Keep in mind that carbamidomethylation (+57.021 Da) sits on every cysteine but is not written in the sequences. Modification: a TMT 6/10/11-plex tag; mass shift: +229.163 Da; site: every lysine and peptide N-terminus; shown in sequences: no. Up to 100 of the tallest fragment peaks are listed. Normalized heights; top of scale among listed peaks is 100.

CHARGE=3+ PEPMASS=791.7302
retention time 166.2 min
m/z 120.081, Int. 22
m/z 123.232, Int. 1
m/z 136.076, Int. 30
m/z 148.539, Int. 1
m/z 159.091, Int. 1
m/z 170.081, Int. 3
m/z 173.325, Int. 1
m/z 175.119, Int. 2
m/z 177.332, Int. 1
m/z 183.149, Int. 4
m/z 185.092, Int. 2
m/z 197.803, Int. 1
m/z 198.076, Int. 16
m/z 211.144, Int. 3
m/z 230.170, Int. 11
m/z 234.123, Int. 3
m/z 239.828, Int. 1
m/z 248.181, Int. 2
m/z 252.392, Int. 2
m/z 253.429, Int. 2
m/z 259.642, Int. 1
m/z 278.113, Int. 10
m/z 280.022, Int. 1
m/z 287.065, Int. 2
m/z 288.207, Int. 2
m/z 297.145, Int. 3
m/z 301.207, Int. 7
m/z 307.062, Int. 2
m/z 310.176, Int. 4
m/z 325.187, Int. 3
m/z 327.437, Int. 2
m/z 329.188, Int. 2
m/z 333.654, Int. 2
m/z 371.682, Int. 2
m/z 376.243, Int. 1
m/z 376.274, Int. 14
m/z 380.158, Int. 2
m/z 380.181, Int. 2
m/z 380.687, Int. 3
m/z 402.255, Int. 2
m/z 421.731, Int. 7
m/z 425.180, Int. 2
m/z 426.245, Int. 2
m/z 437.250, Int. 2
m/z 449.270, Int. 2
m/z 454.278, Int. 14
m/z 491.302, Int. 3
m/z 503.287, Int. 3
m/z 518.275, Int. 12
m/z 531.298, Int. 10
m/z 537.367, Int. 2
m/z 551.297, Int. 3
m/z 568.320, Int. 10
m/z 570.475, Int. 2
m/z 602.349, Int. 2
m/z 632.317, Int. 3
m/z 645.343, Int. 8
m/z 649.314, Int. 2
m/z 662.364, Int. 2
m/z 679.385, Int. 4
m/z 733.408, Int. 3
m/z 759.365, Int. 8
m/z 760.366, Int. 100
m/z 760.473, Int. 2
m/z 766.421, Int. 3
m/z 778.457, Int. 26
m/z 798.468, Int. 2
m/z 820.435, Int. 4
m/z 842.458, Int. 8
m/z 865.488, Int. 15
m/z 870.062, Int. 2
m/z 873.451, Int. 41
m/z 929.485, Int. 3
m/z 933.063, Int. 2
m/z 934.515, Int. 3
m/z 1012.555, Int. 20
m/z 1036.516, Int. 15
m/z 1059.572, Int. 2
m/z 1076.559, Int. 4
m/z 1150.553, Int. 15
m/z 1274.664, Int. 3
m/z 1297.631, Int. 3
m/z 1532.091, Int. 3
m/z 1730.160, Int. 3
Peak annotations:
  518.275 y4
  259.642 y4^2
  632.317 y5 +N
  842.458 y7 +PL
  421.731 y7^2
  929.485 y8 +S
  1076.559 y9 +F
  301.207 b1 +A
  402.255 b2 +T
  531.298 b3 +E
  645.343 b4 +N
  760.366 b5 +D
  873.451 b6 +I
  1036.516 b7 +Y
  1150.553 b8 +N
  1297.631 b9 +F
  454.278 y4-CH4SO
  568.320 y5-CH4SO
  778.457 y7-CH4SO
  865.488 y8-CH4SO
  1012.555 y9-CH4SO
  183.149 int(PL-CO)
  185.092 int(SP)
  211.144 int(PL)
  278.113 int(YN)
  325.187 int(PLN)
  425.180 int(YNF)
  120.081 F immonium
  136.076 Y immonium
  230.170 cleaved tag
Top hit: ATENDIYNFFSPLNPM(ox)RV, probable, 90%; alternatively ATENDIYNFFSPLNP(ox)MRV, unlikely, 10%
Localization is not certain.
Modifications: oxidation on M16 | Mass error: +0.6 ppm | Intensity explained: 73% | Bonds covered: 13 of 17 | Protein match: Heterogeneous nuclear ribonucleoprotein H2 (HNRNPH2, P55795) | Neutral mass: 2372.169 Da | Order taken from the database: P12-L13, P15-V18

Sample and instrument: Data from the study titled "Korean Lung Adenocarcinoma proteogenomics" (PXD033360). The sample material stems from Homo sapiens. The sample: material: lung tissue; clinical group: never-smoker lung adenocarcinoma without EGFR or ALK alteration; extract: tryptic peptides, high-pH reversed-phase fraction, global proteome; fraction: 12. Digestion protease: trypsin. MS2 spectra: HCD, acquired on Q Exactive.